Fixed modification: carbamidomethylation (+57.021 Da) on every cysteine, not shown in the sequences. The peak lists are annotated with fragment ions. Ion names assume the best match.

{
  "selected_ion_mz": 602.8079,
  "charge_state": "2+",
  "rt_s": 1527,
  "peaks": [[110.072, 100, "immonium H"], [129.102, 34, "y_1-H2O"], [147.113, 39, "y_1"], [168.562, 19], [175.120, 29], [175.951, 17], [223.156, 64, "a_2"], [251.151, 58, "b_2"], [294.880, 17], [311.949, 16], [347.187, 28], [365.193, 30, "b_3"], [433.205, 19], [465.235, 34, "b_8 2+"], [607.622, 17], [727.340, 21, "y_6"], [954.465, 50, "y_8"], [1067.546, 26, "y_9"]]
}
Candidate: HLNLHNEAEK
Confidence: 99%
Mods: none | Formula: C51H81N17O17 | Theoretical neutral mass: 1203.5996 Da | Intensity explained: 74% | Cleavages seen: 6 of 9 | Precursor neutral mass: 1203.601 Da | Order not shown by the fragments: H5-A8

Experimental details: The sample was digested using trypsin. Fragmentation was carried out by HCD, with Q Exactive as the instrument.